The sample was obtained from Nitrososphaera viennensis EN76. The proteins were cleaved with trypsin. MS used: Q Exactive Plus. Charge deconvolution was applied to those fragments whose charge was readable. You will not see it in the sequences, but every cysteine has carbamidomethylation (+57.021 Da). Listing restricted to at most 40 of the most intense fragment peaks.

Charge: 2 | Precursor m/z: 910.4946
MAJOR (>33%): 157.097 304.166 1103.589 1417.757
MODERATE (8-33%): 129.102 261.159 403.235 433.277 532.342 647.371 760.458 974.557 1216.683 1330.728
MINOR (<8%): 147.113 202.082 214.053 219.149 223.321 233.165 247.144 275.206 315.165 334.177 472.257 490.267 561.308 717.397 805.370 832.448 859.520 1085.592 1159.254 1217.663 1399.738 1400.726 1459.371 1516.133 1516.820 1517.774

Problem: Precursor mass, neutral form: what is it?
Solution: First m/z − 1.00728, then × 2: 1818.975 Da.

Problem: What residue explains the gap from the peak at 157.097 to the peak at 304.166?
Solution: The match is phenylalanine (F): gap 147.069, residue mass 147.068.

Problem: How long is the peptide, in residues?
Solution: 16 residues long.

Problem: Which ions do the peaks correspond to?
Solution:
304.166,b2+
1417.757,y13+
1103.589,y10+
157.097,b1+
403.235,b3+
129.102,a1+
433.277,y4+
532.342,y5+
1330.728,y12+
1216.683,y11+
647.371,y6+
974.557,y9+
760.458,y7+
717.397,b6+
219.149,int FV-CO
247.144,int FV
859.520,y8+
472.257,b4-H2O+
1516.820,y14+
1085.592,y10-H2O+
334.177,int FVS
1400.726,y13-NH3+
490.267,b4+
202.082,int SN
315.165,int SNI
832.448,y15++
1399.738,y13-H2O+
275.206,y2+
147.113,y1+

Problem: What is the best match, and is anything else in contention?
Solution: (carb)-IFVSNIEDVIDVGTKK 85% / another sequence or form 15%